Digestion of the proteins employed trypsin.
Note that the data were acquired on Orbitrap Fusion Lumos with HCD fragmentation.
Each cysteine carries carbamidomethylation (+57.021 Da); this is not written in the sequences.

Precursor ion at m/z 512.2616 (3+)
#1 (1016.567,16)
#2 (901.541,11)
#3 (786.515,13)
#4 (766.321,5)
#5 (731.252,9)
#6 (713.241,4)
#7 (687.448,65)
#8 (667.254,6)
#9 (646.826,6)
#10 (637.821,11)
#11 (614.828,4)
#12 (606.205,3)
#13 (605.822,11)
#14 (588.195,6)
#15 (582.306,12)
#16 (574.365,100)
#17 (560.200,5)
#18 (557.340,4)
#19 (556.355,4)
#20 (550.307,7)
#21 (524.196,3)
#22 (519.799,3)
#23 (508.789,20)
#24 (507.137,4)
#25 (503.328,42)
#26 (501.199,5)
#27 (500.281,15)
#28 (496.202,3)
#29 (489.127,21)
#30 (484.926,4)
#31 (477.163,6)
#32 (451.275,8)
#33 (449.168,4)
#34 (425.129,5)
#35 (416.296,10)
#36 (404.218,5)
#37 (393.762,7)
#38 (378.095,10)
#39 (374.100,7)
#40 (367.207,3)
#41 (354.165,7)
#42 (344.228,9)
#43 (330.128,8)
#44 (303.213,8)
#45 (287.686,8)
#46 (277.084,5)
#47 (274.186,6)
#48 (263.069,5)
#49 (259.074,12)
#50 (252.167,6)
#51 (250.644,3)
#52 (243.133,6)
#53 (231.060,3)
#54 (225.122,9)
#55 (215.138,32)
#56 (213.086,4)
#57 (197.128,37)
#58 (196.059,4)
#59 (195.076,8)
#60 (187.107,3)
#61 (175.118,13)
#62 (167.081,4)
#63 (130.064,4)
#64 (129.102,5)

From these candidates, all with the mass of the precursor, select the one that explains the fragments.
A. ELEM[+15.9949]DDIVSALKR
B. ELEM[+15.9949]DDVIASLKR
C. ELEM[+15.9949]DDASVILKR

Choice B (ELEM[+15.9949]DDVIASLKR). In terms of matched b and y ions, the counts are 14 for A, 18 for B and 12 for C.

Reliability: secure
Explained peaks: 175.118 (y1), 215.138 (a2), 225.122 (b2-H2O), 231.060 (int(DD)), 243.133 (b2), 252.167 (y4^2+), 259.074 (int(EM[+15.9949]-H2O)), 263.069 (int(M[+15.9949]D)), 277.084 (int(EM[+15.9949])), 287.686 (y5^2+), 303.213 (y2), 330.128 (int(DDV)), 344.228 (y6^2+), 354.165 (b3-H2O), 378.095 (int(M[+15.9949]DD)), 393.762 (y7^2+), 416.296 (y3), 451.275 (y8^2+), 477.163 (int(M[+15.9949]DDV)), 501.199 (b4-H2O), 503.328 (y4), 507.137 (int(EM[+15.9949]DD)), 508.789 (y9^2+), 550.307 (y10-CH4SO^2+), 556.355 (y5-H2O), 557.340 (y5-NH3), 574.365 (y5), 582.306 (y10^2+), 614.828 (y11-CH4SO^2+), 637.821 (y11-H2O^2+), 646.826 (y11^2+), 687.448 (y6), 731.252 (b6-H2O), 786.515 (y7), 901.541 (y8), 1016.567 (y9)